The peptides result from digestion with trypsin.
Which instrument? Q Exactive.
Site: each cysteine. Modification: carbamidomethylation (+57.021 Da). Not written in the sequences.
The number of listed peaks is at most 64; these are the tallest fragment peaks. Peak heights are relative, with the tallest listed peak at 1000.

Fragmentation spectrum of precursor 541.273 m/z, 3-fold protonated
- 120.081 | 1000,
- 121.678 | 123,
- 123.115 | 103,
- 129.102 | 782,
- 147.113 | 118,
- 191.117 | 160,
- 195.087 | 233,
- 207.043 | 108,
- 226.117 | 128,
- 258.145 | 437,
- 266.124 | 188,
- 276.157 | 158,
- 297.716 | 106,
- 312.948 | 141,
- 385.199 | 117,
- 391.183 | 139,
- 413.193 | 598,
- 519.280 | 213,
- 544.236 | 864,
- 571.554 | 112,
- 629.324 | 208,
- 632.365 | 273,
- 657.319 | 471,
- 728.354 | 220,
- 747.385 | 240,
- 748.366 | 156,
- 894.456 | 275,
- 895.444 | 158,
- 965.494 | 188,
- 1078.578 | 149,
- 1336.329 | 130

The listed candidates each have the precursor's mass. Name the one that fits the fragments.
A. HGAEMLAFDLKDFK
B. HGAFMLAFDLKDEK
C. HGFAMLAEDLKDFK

Selected: B, HGAFMLAFDLKDEK. b and y ion matches: 3 for A, 15 for B and 9 for C.

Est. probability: 99%
Peak identities:
y1 +K: 147.11
y2 +E: 276.16
y3 +D: 391.18
y4 +K: 519.28
y5 +L: 632.37
y6 +D: 747.39
y7 +F: 894.46
y8 +A: 965.49
y9 +L: 1078.58
b2 +HG: 195.09
b3 +A: 266.12
b4 +F: 413.19
b5 +M: 544.24
b6 +L: 657.32
b7 +A: 728.35
y1-H2O: 129.10
y2-H2O: 258.15
a4: 385.20
a6: 629.32
imm(F): 120.08